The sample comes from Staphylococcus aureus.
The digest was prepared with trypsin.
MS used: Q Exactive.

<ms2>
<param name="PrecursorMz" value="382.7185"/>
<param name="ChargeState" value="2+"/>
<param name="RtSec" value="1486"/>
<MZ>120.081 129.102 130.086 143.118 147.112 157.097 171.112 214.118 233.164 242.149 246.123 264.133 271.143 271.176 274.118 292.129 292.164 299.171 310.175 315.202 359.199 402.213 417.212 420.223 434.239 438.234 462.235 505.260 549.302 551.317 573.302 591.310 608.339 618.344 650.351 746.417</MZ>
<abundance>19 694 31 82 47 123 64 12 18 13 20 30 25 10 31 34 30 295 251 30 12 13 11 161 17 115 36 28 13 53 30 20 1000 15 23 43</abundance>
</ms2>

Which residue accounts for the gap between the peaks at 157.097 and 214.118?
The spacing of 57.021 matches glycine (G), whose residue mass is 57.021.

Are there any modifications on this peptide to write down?
No, there is none to report.

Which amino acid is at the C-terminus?
Lysine, symbol K.

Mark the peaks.
147.112 -> y1 | 310.175 -> y2 | 438.234 -> y3 | 551.317 -> y4 | 608.339 -> y5 | 157.097 -> b2 | 214.118 -> b3 | 130.086 -> y1-NH3 | 292.164 -> y2-H2O | 420.223 -> y3-H2O | 591.310 -> y5-NH3 | 129.102 -> a2 | 143.118 -> internal GI-CO | 171.112 -> internal GI | 242.149 -> internal IQ | 264.133 -> internal QY-CO | 292.129 -> internal QY | 299.171 -> internal GIQ | 462.235 -> internal GIQY

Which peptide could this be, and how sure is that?
GVGIQYK
Chance of being right: 99%

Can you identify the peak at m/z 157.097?
Ion: b2. m/z: 157.097. Corresponds to the first 2 residues (GV), charge 1+.

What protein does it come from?
Probable malate:quinone oxidoreductase 1 (mqo1, P65421), residues 199 to 205.